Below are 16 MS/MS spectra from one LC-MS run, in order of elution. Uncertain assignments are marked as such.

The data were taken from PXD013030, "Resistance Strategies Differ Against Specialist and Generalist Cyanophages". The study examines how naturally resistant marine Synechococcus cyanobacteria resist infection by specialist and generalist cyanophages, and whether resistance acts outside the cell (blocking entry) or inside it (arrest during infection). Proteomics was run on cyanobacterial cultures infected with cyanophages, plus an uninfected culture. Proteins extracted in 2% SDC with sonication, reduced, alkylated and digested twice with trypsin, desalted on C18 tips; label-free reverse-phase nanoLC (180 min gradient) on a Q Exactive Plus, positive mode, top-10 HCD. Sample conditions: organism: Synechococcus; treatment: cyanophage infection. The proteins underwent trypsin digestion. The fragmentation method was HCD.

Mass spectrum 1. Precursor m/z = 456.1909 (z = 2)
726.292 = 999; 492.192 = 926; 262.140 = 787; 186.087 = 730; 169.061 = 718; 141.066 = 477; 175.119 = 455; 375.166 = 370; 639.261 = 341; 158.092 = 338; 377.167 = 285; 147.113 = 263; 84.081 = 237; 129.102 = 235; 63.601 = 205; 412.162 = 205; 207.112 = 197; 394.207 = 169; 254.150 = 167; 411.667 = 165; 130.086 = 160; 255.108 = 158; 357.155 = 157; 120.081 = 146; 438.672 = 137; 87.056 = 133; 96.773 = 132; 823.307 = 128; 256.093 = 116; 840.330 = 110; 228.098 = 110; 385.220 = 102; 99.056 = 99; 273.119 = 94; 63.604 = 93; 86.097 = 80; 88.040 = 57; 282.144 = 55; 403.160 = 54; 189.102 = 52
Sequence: ANSFDDDK
ID confidence: 99%
Precursor mass error: +0.4 ppm; Matched intensity: 71%; Order taken from the database: none
Peak annotations: immonium K-NH3 at 84.081 | immonium N at 87.056 | immonium D at 88.040 | immonium F at 120.081 | y(1)-H2O at 129.102 | y(1)-NH3 at 130.086 | y(1) at 147.113 | a(2) at 158.092 | b(2)-NH3 at 169.061 | b(2) at 186.087 | b(3)-H2O at 255.108 | b(3)-NH3 at 256.093 | y(2) at 262.140 | b(3) at 273.119 | y(3) at 377.167 | b(4)-NH3 at 403.160 | y(7)-H2O²⁺ at 411.667 | y(7)-NH3²⁺ at 412.162 | y(4) at 492.192 | y(5) at 639.261 | y(6) at 726.292 | y(7)-NH3 at 823.307 | y(7) at 840.330

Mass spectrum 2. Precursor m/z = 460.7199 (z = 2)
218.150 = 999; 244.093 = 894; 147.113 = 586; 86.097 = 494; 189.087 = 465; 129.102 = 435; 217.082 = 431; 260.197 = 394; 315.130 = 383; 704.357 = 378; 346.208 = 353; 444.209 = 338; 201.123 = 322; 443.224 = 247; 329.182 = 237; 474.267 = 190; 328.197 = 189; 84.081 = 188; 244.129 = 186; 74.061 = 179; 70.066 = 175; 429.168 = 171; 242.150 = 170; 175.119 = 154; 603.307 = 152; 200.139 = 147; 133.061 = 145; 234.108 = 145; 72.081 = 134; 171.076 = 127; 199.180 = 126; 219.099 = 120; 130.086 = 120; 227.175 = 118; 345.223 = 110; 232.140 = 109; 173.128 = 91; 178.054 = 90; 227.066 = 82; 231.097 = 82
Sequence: SETEEIGR
ID confidence: 99%
Precursor mass error: +0.6 ppm; Matched intensity: 27%; Order taken from the database: S1-E2
Peak annotations: immonium T at 74.061 | immonium L/I at 86.097 | y(1) at 175.119 | a(2) at 189.087 | b(2) at 217.082 | y(2) at 232.140 | y(3)-NH3 at 328.197 | y(3) at 345.223 | y(4) at 474.267 | y(5) at 603.307 | y(6) at 704.357

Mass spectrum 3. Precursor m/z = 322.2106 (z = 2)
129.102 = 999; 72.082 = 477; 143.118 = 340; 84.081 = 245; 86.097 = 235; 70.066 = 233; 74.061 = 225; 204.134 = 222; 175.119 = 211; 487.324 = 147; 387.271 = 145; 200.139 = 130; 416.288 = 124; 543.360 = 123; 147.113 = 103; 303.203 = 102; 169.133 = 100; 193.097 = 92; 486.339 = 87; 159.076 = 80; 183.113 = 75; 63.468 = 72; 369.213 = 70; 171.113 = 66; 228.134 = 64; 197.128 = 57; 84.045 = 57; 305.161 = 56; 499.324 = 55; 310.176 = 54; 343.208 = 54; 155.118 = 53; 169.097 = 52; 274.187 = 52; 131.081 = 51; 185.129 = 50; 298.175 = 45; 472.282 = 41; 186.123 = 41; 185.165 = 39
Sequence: IGGLVGK
ID confidence: 98%
Precursor mass error: +0.3 ppm; Matched intensity: 57%; Order taken from the database: I1-G2
Peak annotations: immonium V at 72.082 | immonium K-NH3 at 84.081 | immonium L/I at 86.097 | y(1)-H2O at 129.102 | a(2) at 143.118 | y(1) at 147.113 | b(2) at 171.113 | y(2)-H2O at 186.123 | a(3) at 200.139 | y(2) at 204.134 | b(3) at 228.134 | y(3) at 303.203 | y(4) at 416.288

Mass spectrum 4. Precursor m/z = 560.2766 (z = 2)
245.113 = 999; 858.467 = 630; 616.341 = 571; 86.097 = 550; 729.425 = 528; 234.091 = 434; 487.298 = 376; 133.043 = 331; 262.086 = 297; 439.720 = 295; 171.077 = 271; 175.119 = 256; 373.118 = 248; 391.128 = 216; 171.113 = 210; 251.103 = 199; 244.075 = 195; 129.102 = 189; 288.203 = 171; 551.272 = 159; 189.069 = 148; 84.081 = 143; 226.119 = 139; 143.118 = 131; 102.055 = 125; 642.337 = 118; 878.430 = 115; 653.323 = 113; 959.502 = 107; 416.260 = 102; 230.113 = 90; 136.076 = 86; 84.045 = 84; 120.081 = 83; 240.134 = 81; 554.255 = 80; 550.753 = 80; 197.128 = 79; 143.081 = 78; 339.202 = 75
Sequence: C[Carbamidomethyl]TELEAQLR
ID confidence: 99%
Precursor mass error: -0.3 ppm; Matched intensity: 57%; Order taken from the database: C1-T2
Peak annotations: immonium E-H2O at 84.045 | immonium L/I at 86.097 | immonium E at 102.055 | a(1) at 133.043 | y(1) at 175.119 | a(2) at 234.091 | b(2)-H2O at 244.075 | b(2) at 262.086 | y(2) at 288.203 | b(3)-H2O at 373.118 | b(3) at 391.128 | y(3) at 416.260 | y(4) at 487.298 | precursor-H2O²⁺ at 551.272 | y(5) at 616.341 | y(6) at 729.425 | y(7) at 858.467

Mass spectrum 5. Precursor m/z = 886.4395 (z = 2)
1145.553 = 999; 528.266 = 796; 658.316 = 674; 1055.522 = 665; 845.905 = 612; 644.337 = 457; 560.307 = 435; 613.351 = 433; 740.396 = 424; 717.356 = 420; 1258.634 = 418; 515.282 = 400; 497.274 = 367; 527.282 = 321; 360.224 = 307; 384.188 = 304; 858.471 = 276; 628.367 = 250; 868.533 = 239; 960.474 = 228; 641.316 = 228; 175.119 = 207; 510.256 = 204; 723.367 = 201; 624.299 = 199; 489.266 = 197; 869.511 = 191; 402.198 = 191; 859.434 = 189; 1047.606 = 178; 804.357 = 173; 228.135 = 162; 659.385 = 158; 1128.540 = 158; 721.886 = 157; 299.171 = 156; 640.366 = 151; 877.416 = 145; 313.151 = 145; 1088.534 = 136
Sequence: FGVAVQDPETDQGRPR
ID confidence: 60%
Peak annotations: y(1) at 175.119 | internal GVA at 228.135 | internal AVQ at 299.171 | y(9)²⁺ at 528.266 | y(5) at 613.351 | b(7) at 717.356 | y(9) at 1055.522

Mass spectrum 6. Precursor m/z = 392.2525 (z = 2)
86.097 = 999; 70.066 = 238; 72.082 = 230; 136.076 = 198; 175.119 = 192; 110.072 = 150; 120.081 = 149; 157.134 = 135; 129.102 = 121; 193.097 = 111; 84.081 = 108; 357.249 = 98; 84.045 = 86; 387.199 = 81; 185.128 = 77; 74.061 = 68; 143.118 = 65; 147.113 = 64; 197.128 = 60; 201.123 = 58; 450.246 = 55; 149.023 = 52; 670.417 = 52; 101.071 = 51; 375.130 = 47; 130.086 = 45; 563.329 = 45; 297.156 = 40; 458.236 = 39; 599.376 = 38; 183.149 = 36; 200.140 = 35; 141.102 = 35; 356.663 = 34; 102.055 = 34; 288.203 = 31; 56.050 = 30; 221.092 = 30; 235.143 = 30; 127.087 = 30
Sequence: IAEIPLK
ID confidence: 95%
Precursor mass error: +0.3 ppm; Matched intensity: 51%; Order taken from the database: E3-I4, P5-L6
Peak annotations: immonium P at 70.066 | immonium E-H2O at 84.045 | immonium K-NH3 at 84.081 | immonium L/I at 86.097 | immonium E at 102.055 | y(1)-H2O at 129.102 | y(1)-NH3 at 130.086 | y(1) at 147.113 | a(2) at 157.134 | b(2) at 185.128 | y(3) at 357.249 | y(5) at 599.376 | y(6) at 670.417

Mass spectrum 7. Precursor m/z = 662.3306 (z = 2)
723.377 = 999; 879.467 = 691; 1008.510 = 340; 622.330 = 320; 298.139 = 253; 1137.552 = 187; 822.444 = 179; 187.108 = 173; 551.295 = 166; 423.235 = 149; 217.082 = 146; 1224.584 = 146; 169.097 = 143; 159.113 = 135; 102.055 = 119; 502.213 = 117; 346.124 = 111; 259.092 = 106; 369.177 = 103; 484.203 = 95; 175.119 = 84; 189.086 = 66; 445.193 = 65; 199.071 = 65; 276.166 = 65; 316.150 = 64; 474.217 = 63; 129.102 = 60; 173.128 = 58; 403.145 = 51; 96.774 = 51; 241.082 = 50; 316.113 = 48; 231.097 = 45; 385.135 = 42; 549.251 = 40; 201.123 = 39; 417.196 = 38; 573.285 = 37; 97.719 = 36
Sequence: VSEEGVTAQFTR
ID confidence: 99%
Precursor mass error: +0.0 ppm; Matched intensity: 94%; Order taken from the database: none
Peak annotations: immonium E at 102.055 | a(2) at 159.113 | b(2)-H2O at 169.097 | internal VT-CO at 173.128 | y(1) at 175.119 | b(2) at 187.108 | internal SE-CO at 189.086 | internal SE-H2O at 199.071 | internal VT at 201.123 | internal SE at 217.082 | internal EE-CO at 231.097 | internal EE-H2O at 241.082 | internal EE at 259.092 | y(2) at 276.166 | b(3)-H2O at 298.139 | internal EEG at 316.113 | b(3) at 316.150 | internal SEE at 346.124 | internal SEEG at 403.145 | a(4) at 417.196 | y(3) at 423.235 | b(4) at 445.193 | a(5) at 474.217 | b(5)-H2O at 484.203 | b(5) at 502.213 | y(4) at 551.295 | y(5) at 622.330 | y(6) at 723.377 | y(7) at 822.444 | y(8) at 879.467 | y(9) at 1008.510 | y(10) at 1137.552 | y(11) at 1224.584

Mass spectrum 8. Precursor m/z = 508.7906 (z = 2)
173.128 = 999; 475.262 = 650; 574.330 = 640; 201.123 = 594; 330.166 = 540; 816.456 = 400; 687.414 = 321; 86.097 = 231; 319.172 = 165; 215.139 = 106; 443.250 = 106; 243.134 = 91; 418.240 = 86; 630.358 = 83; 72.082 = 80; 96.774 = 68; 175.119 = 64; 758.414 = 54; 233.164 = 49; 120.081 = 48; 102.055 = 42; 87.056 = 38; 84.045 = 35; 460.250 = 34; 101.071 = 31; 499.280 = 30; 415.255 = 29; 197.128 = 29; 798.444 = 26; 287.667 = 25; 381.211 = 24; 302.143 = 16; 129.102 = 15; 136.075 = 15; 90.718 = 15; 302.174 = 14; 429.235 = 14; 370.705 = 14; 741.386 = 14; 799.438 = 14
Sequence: SLEIVGVGSR
ID confidence: 99%
Precursor mass error: +0.4 ppm; Matched intensity: 90%; Order taken from the database: S1-L2, G8-S9
Peak annotations: immonium V at 72.082 | immonium E-H2O at 84.045 | immonium L/I at 86.097 | immonium E at 102.055 | a(2) at 173.128 | y(1) at 175.119 | b(2) at 201.123 | internal LE-CO at 215.139 | internal LE at 243.134 | y(6)²⁺ at 287.667 | y(3)-NH3 at 302.143 | a(3) at 302.174 | y(3) at 319.172 | b(3) at 330.166 | a(4) at 415.255 | y(4) at 418.240 | b(4) at 443.250 | y(5) at 475.262 | y(6) at 574.330 | y(7) at 687.414 | y(8)-H2O at 798.444 | y(8)-NH3 at 799.438 | y(8) at 816.456

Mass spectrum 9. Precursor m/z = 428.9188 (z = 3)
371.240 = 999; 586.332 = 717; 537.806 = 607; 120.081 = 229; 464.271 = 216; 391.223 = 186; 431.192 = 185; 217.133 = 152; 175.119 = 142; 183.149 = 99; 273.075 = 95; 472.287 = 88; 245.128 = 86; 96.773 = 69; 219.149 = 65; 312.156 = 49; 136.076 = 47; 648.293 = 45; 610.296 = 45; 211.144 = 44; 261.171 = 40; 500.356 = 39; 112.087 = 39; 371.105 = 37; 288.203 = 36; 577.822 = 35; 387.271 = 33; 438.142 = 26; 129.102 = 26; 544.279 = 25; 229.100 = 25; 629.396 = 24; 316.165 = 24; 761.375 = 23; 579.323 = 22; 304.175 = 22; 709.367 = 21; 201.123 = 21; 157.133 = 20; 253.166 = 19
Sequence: IPFADLRPTVR
ID confidence: 99%
Precursor mass error: -0.3 ppm; Matched intensity: 82%; Order taken from the database: A4-D5, L6-R7, P8-V10
Peak annotations: immonium R-NH3 at 112.087 | immonium F at 120.081 | y(1) at 175.119 | a(2) at 183.149 | internal TV at 201.123 | b(2) at 211.144 | internal PF-CO at 217.133 | internal PF at 245.128 | internal PFA at 316.165 | y(6)²⁺ at 371.240 | y(10)³⁺ at 391.223 | internal PFAD at 431.192 | y(8)²⁺ at 464.271 | y(4) at 472.287 | y(9)²⁺ at 537.806 | b(5) at 544.279 | y(10)-NH3²⁺ at 577.822 | y(10)²⁺ at 586.332

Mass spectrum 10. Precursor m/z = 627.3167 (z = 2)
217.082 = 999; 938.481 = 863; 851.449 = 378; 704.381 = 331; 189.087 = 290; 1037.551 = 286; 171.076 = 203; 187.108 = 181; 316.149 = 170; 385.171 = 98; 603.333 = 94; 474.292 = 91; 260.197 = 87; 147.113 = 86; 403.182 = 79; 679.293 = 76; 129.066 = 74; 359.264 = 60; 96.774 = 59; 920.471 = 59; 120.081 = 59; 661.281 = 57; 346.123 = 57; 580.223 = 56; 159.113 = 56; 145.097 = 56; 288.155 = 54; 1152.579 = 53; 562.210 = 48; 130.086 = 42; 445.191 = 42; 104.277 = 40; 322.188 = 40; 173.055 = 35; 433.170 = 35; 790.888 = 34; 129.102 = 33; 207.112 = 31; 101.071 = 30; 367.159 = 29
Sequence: TDVSFTEDVLK
ID confidence: 99%
Precursor mass error: +0.1 ppm; Matched intensity: 83%; Order taken from the database: none
Peak annotations: immonium F at 120.081 | y(1)-H2O at 129.102 | y(1)-NH3 at 130.086 | y(1) at 147.113 | internal VS-CO at 159.113 | internal VS at 187.108 | a(2) at 189.087 | b(2) at 217.082 | y(2) at 260.197 | a(3) at 288.155 | b(3) at 316.149 | internal TED at 346.123 | y(3) at 359.264 | b(4)-H2O at 385.171 | b(4) at 403.182 | internal TEDV at 445.191 | y(4) at 474.292 | y(5) at 603.333 | y(6) at 704.381 | y(7) at 851.449 | y(8)-H2O at 920.471 | y(8) at 938.481 | y(9) at 1037.551 | y(10) at 1152.579

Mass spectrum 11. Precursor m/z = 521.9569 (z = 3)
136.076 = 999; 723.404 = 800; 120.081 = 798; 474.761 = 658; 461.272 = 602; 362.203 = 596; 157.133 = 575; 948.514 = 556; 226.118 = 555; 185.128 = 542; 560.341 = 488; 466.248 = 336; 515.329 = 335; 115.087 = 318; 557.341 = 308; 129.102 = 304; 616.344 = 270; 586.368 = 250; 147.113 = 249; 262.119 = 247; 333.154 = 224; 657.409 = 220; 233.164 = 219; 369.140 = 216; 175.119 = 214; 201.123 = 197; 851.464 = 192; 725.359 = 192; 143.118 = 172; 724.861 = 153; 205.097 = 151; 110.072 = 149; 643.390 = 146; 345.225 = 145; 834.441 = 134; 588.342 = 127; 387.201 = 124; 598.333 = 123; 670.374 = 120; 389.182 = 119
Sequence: LAVGFGAPQYVVSQK
ID confidence: 99%
Precursor mass error: +2.0 ppm; Matched intensity: 73%; Order taken from the database: L1-A2, V3-A7, S13-Q14
Peak annotations: immonium F at 120.081 | y(1)-H2O at 129.102 | immonium Y at 136.076 | y(1) at 147.113 | a(2) at 157.133 | b(2) at 185.128 | internal GF at 205.097 | internal PQ at 226.118 | internal GFG at 262.119 | internal GFGA at 333.154 | y(3) at 362.203 | internal PQY at 389.182 | y(4) at 461.272 | y(8)-NH3²⁺ at 466.248 | y(8)²⁺ at 474.761 | y(5) at 560.341 | b(7)-H2O at 598.333 | b(7) at 616.344 | y(6) at 723.404 | y(7)-NH3 at 834.441 | y(7) at 851.464 | y(8) at 948.514

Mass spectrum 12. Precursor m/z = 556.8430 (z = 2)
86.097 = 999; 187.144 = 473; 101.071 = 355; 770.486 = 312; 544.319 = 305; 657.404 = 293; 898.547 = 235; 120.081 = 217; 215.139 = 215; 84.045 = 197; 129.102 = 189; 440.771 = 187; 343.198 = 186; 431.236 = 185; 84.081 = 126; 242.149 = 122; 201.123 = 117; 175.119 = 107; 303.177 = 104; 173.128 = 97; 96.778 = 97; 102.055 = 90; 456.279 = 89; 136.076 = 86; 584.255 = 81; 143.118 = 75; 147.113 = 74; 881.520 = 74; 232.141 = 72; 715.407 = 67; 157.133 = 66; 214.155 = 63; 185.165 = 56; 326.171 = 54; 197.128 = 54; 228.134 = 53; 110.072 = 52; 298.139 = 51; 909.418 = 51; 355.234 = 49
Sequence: TLQLLLQAGR
ID confidence: 99%
Precursor mass error: +0.1 ppm; Matched intensity: 71%; Order taken from the database: T1-L2
Peak annotations: immonium Q-NH3 at 84.045 | immonium L/I at 86.097 | immonium Q at 101.071 | y(1) at 175.119 | a(2) at 187.144 | b(2)-H2O at 197.128 | internal LQ-CO at 214.155 | b(2) at 215.139 | y(2) at 232.141 | internal LQ at 242.149 | y(3) at 303.177 | b(3)-NH3 at 326.171 | b(3) at 343.198 | internal LQL at 355.234 | y(4) at 431.236 | b(4) at 456.279 | y(5) at 544.319 | y(6) at 657.404 | y(7) at 770.486 | y(8)-NH3 at 881.520 | y(8) at 898.547

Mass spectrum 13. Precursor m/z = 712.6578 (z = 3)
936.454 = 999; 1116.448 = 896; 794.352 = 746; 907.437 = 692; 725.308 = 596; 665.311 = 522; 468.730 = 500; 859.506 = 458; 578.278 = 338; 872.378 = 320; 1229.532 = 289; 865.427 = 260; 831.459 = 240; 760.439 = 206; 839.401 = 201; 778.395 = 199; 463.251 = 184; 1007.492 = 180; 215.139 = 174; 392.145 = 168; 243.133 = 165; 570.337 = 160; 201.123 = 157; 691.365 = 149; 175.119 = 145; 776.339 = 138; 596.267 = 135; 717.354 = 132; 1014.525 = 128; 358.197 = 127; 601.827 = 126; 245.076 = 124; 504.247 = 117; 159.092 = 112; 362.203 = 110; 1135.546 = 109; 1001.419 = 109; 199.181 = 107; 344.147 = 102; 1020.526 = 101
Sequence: HITDEEFEDILESDTSQK
ID confidence: 99%
Precursor mass error: -1.2 ppm; Matched intensity: 55%; Order taken from the database: H1-E5, S16-K18
Peak annotations: internal IT at 215.139 | internal LE at 243.133 | internal DE at 245.076 | y(3) at 362.203 | internal FED at 392.145 | y(4) at 463.251 | y(5) at 578.278 | b(5) at 596.267 | y(6) at 665.311 | b(6) at 725.308 | y(7)-H2O at 776.339 | y(7) at 794.352 | b(7) at 872.378 | y(8) at 907.437 | b(8) at 1001.419 | y(9) at 1020.526 | b(9) at 1116.448 | y(10) at 1135.546 | b(10) at 1229.532

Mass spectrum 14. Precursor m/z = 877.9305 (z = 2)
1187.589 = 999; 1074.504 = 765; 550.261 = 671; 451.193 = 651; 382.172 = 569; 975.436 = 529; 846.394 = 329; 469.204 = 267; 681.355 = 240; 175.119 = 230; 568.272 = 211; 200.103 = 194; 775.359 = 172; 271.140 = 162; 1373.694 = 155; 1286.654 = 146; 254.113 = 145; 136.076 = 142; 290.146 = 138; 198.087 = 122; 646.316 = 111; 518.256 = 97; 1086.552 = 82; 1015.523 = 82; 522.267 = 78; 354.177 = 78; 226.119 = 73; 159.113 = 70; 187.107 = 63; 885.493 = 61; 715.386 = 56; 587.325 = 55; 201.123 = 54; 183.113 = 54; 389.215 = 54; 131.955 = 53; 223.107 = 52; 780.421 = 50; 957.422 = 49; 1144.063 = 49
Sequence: [Gln->pyro-Glu]-QAAQSVIVEAEQEVDR
ID confidence: 99%
Precursor mass error: -1.0 ppm; Matched intensity: 88%; Order taken from the database: Q1-A3
Peak annotations: internal SV-CO at 159.113 | y(1) at 175.119 | internal SV at 187.107 | internal AQ at 200.103 | a(3) at 226.119 | b(3) at 254.113 | internal AAQ at 271.140 | y(2) at 290.146 | a(4) at 354.177 | b(4) at 382.172 | y(3) at 389.215 | b(5)-H2O at 451.193 | b(5) at 469.204 | y(4) at 518.256 | b(6)-H2O at 550.261 | b(6) at 568.272 | y(5) at 646.316 | b(7) at 681.355 | y(6) at 775.359 | b(8) at 780.421 | y(7) at 846.394 | y(8)-H2O at 957.422 | y(8) at 975.436 | y(9) at 1074.504 | y(10) at 1187.589 | y(11) at 1286.654 | y(12) at 1373.694

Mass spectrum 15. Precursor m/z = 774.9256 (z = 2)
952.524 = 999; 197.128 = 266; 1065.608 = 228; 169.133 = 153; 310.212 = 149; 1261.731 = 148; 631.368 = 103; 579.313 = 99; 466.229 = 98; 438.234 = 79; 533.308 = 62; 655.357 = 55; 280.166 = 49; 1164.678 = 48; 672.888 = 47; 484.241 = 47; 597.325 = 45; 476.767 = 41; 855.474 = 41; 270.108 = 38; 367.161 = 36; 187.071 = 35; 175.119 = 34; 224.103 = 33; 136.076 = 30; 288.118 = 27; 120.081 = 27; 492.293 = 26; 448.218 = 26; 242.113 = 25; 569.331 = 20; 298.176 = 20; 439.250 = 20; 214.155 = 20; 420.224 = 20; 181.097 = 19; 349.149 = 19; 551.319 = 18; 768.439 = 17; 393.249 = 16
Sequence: EGTPVLPSIYGLFR
ID confidence: 99%
Precursor mass error: +1.2 ppm; Matched intensity: 91%; Order taken from the database: E1-G2, G11-F13
Peak annotations: immonium F at 120.081 | immonium Y at 136.076 | internal PV-CO at 169.133 | y(1) at 175.119 | b(2) at 187.071 | internal PV at 197.128 | b(3)-H2O at 270.108 | internal TPV-H2O at 280.166 | b(3) at 288.118 | internal TPV at 298.176 | internal PVL at 310.212 | b(4)-H2O at 367.161 | b(5)-H2O at 466.229 | y(8)²⁺ at 476.767 | b(5) at 484.241 | y(4) at 492.293 | y(9)²⁺ at 533.308 | a(6) at 569.331 | b(6)-H2O at 579.313 | b(6) at 597.325 | y(11)²⁺ at 631.368 | y(5) at 655.357 | y(12)-H2O²⁺ at 672.888 | y(6) at 768.439 | y(7) at 855.474 | y(8) at 952.524 | y(9) at 1065.608 | y(10) at 1164.678 | y(11) at 1261.731

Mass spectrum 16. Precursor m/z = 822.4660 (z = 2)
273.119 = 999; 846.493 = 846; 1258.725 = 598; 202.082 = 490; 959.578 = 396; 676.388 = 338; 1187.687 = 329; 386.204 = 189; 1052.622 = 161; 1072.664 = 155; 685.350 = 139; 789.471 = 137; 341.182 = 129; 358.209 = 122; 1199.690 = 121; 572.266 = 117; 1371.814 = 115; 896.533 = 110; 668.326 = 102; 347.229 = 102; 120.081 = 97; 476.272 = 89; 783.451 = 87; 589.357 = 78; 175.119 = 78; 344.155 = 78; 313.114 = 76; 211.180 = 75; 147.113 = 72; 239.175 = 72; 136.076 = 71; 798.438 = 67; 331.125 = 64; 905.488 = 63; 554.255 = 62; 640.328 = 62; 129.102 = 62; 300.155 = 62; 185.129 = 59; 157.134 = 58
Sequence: SNAIADLLGISLETVK
ID confidence: 99%
Precursor mass error: +2.0 ppm; Matched intensity: 81%; Order taken from the database: S1-N2, T14-V15
Peak annotations: y(1)-H2O at 129.102 | y(1) at 147.113 | internal AI-CO at 157.134 | internal AI at 185.129 | b(2) at 202.082 | b(3) at 273.119 | internal IAD at 300.155 | y(3) at 347.229 | a(4) at 358.209 | b(4) at 386.204 | y(4) at 476.272 | b(6)-H2O at 554.255 | b(6) at 572.266 | y(5) at 589.357 | b(7)-NH3 at 668.326 | y(6) at 676.388 | b(7) at 685.350 | y(7) at 789.471 | b(8) at 798.438 | y(8) at 846.493 | y(9) at 959.578 | y(10) at 1072.664 | y(11) at 1187.687 | y(12) at 1258.725 | y(13) at 1371.814